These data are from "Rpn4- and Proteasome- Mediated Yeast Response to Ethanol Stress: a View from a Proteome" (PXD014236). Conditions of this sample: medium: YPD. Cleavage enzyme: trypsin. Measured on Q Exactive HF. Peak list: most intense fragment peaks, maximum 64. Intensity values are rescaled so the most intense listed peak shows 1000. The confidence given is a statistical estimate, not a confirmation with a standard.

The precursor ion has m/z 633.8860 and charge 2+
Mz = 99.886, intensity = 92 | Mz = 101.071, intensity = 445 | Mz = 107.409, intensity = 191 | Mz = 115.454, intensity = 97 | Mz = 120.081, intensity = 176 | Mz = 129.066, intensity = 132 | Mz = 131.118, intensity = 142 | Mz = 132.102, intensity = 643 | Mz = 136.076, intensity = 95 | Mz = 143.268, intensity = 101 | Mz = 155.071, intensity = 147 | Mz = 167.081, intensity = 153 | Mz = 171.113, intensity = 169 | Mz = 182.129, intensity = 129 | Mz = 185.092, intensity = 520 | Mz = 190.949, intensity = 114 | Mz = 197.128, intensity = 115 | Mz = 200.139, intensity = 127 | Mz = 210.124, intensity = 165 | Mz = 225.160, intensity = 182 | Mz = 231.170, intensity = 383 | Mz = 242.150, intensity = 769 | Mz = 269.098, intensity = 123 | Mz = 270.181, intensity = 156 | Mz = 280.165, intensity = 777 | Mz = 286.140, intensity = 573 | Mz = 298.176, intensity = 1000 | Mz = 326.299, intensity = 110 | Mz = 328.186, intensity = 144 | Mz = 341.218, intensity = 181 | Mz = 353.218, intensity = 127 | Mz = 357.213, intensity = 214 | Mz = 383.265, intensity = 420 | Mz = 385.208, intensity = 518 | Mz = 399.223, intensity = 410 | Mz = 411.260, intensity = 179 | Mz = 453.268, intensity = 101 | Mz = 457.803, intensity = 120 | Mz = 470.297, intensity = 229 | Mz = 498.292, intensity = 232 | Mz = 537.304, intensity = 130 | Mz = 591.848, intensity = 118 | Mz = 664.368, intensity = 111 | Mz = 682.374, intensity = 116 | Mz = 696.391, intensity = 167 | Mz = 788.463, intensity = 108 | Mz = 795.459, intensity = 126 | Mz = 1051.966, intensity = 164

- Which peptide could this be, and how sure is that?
  1. LGIDVPSIIQVL - 0.99

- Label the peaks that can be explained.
  - 101.071: immonium Q
- 132.102: y1
- 171.113: b2
- 231.170: y2
- 341.218: y3-18
- 399.223: b4
- 470.297: a5
- 498.292: b5
- 664.368: b7-18
- 682.374: b7
- 795.459: b8